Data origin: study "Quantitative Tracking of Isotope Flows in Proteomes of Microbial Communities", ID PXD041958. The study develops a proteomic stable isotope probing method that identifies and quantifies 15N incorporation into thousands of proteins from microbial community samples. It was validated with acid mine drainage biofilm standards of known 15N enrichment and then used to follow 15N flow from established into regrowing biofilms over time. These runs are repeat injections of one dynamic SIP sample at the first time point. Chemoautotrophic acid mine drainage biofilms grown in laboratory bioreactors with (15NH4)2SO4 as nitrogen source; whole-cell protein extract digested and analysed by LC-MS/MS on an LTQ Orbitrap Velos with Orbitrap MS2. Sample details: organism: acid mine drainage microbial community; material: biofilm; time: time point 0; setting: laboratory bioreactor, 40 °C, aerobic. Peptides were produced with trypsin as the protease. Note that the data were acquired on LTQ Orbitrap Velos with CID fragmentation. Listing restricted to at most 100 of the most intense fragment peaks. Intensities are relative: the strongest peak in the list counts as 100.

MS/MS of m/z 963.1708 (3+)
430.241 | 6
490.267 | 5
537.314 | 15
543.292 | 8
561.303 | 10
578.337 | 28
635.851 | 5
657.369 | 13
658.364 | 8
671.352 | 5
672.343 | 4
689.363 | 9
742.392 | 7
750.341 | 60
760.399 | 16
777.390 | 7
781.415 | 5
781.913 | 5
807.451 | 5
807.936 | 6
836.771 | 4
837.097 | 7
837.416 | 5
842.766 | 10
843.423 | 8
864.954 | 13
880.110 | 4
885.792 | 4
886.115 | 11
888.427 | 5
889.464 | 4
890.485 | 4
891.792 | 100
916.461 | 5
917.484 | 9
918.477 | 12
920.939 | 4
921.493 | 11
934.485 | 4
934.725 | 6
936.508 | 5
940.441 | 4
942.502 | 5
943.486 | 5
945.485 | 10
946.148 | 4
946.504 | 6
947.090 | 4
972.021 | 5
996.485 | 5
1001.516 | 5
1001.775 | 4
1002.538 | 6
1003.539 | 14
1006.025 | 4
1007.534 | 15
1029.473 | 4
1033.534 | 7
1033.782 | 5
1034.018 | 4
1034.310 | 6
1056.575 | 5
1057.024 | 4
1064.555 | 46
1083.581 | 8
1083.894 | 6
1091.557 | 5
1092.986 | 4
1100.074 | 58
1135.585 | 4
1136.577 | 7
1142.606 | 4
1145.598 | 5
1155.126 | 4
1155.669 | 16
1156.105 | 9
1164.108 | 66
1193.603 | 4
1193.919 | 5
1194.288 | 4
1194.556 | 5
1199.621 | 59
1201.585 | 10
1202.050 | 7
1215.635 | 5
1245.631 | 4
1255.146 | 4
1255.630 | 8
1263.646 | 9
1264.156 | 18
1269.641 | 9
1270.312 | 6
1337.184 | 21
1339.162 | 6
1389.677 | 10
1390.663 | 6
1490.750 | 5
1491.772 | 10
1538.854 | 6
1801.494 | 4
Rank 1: TIFQAQANATLDTLEDPKAMIAQQLR (prob. 99%)
Modifications: none
Calculated mass: 2886.4909 Da
Cleavages seen: 13 of 25
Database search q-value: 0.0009
Measured neutral mass: 2886.491 Da
Order not shown by the fragments: T1-I2, D12-E15, P17-A19, M20-R26
Fragment annotation:
| m/z | ion |
|---|---|
| 430.241 | y7 2+ |
| 490.267 | b4 |
| 543.292 | b5-H2O |
| 561.303 | b5 |
| 578.337 | y10 2+ |
| 635.851 | y11 2+ |
| 671.352 | b6-H2O |
| 672.343 | b6-NH3 |
| 689.363 | b6 |
| 742.392 | b7-H2O |
| 760.399 | b7 |
| 842.766 | y23 3+ |
| 864.954 | y15 2+ |
| 891.792 | y24 3+ |
| 917.484 | a9 |
| 921.493 | y16 2+ |
| 945.485 | b9 |
| 972.021 | y17 2+ |
| 1007.534 | y18 2+ |
| 1064.555 | y19 2+ |
| 1091.557 | y20-NH3 2+ |
| 1100.074 | y20 2+ |
| 1155.669 | y10 |
| 1164.108 | y21 2+ |
| 1199.621 | y22 2+ |
| 1255.146 | y23-NH3 2+ |
| 1263.646 | y23 2+ |
| 1264.156 | y23 2+ M+1 |
| 1337.184 | y24 2+ |